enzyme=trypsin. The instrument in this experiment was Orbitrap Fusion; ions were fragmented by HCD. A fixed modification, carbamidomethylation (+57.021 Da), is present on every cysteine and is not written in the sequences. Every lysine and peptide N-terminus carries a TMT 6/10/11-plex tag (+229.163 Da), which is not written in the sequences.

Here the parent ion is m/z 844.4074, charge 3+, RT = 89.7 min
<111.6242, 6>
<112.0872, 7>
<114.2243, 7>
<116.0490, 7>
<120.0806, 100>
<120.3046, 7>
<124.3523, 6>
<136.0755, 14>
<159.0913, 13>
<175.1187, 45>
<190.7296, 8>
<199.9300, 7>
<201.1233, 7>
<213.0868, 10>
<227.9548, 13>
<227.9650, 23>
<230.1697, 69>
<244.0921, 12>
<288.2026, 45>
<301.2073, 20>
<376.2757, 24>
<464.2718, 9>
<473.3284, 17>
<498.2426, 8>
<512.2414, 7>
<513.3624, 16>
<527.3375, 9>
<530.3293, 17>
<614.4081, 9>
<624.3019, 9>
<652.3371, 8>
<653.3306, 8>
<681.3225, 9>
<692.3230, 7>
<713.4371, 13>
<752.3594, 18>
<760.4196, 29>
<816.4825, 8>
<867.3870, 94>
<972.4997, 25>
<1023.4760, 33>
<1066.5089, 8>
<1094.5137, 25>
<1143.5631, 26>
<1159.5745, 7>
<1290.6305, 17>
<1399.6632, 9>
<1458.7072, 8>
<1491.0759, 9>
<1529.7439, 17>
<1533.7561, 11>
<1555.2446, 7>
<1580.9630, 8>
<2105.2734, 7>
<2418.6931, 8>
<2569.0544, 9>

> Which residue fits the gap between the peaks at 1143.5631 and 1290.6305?
Between the peaks lies a gap of 147.0674, matching phenylalanine (F), for which the residue mass is 147.0684.

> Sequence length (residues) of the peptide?
Its length is 21 residues.

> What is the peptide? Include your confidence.
SFCGADVGAFFGNPDTELLER - 0.99

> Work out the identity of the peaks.
- imm. R-NH3, 112.09
- imm. F, 120.08
- y1, 175.12
- PD internal, 213.09
- intact tag, 230.17
- GAD internal, 244.09
- b2, 464.27
- y4, 530.33
- b3, 624.30
- a4, 653.33
- b4, 681.32
- b5, 752.36
- y6, 760.42
- b6, 867.39
- y8, 972.50
- b8, 1023.48
- b9, 1094.51
- y10, 1143.56
- y11, 1290.63

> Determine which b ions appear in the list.
b2, b3, b4, b5, b6, b8 and b9.

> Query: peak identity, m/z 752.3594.
The peak at m/z 752.3594 is the ion b5, which here means the first 5 residues (SFCGA), charge 1+.

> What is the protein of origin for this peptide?
Glucosidase II subunit alpha (GCS2alpha, Q7KMM4), residues 619 to 639.